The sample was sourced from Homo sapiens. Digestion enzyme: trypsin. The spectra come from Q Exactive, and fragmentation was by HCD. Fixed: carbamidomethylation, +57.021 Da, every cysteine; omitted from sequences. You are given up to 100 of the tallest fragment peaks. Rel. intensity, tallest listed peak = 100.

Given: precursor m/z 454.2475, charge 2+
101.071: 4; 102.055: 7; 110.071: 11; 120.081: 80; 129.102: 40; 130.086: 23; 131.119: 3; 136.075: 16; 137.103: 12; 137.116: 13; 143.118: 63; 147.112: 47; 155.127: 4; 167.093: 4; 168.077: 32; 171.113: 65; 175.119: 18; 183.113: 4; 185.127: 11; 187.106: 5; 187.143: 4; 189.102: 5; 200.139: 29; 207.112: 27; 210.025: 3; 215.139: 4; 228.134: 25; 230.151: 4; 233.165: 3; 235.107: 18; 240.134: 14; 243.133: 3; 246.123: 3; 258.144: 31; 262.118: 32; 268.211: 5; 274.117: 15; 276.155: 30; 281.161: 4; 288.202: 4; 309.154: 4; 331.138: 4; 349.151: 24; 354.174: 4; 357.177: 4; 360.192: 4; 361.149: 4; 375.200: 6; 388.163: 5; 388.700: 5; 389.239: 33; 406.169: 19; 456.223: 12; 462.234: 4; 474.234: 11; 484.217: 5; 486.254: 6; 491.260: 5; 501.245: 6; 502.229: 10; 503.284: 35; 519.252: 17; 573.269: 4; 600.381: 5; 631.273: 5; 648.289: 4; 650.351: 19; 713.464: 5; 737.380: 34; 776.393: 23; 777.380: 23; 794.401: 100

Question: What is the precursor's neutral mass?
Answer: Using (m/z − 1.00728) × 2, the mass is 906.480 Da.

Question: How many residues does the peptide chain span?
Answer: Length: 8 residues.

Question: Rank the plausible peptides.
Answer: LGSFNLEK (99%)

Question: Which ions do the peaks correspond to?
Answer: y1 +K 147.112; y2 +E 276.155; y3 +L 389.239; y4 +N 503.284; y5 +F 650.351; y6 +S 737.380; y7 +G 794.401; b2 +LG 171.113; b3 +S 258.144; b5 +FN 519.252; y1-H2O 129.102; y1-NH3 130.086; y4-NH3 486.254; y6-H2O^2 360.192; y7-H2O 776.393; y7-NH3 777.380; y7-H2O^2 388.700; b3-H2O 240.134; b5-H2O 501.245; b5-NH3 502.229; a2 143.118; a3 230.151; a5 491.260; internal-NL-CO 200.139; internal-SF-CO 207.112; internal-LE-CO 215.139; internal-NL 228.134; internal-SF 235.107; internal-LE 243.133; internal-FN 262.118; internal-SFN-H2O 331.138; internal-SFN 349.151; internal-NLE 357.177; internal-FNL 375.200; internal-GSFN 406.169; internal-SFNL 462.234; imm. E 102.055; imm. F 120.081